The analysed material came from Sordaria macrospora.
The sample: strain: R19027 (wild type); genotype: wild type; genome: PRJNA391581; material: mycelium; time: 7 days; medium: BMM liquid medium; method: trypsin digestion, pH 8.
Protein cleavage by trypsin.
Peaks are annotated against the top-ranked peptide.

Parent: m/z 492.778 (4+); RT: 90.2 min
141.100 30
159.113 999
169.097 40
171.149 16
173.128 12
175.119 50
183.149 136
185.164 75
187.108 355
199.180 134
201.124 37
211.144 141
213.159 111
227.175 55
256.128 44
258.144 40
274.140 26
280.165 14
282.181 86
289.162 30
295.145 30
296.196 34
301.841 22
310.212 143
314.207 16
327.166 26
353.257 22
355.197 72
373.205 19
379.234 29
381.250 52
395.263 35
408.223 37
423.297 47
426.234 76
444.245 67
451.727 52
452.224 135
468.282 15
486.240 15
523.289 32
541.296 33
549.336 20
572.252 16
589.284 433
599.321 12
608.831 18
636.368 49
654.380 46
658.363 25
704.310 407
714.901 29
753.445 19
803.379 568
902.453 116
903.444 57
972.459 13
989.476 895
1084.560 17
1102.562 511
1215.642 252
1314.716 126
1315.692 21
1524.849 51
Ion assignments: 175.119 y1 +R, 289.162 y2 +N, 452.224 y3 +Y, 589.284 y4 +H, 295.145 y4++, 704.310 y5 +D, 803.379 y6 +V, 902.453 y7 +V, 451.727 y7++, 989.476 y8 +S, 1102.562 y9 +L, 1215.642 y10 +L, 1314.716 y11 +V, 1524.849 y13 +PL, 187.108 b2 +SV, 274.140 b3 +S, 373.205 b4 +V, 444.245 b5 +A, 541.296 b6 +P, 654.380 b7 +L, 753.445 b8 +V, 572.252 y4-NH3, 972.459 y8-NH3, 486.240 y8-H2O++, 1084.560 y9-H2O, 599.321 y10-H2O++, 169.097 b2-H2O, 256.128 b3-H2O, 355.197 b4-H2O, 426.234 b5-H2O, 523.289 b6-H2O, 636.368 b7-H2O, 159.113 a2, 173.128 internal LS-CO, 183.149 internal PL-CO, 185.164 internal LV-CO, 199.180 internal LL-CO, 201.124 internal LS, 211.144 internal PL, 213.159 internal LV, 227.175 internal LL, 258.144 internal SVA, 282.181 internal APL, 296.196 internal LLS-H2O, 310.212 internal PLV, 314.207 internal LLS, 381.250 internal VAPL, 423.297 internal PLVL
Ranked matches:
  SVSVAPLVLLSVVDHYNR, confident, 99%
PTMs: none
Monoisotopic mass: 1967.0840 Da
Explained intensity: 94%
Backbone bonds with an ion: 16 of 17
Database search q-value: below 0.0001
Source protein: MPN domain-containing protein (SMACR_02307, A0A8S9A0N4)
Protein positions: 15-32
Protein's organism: Sordaria macrospora
Neutral mass: 1967.083 Da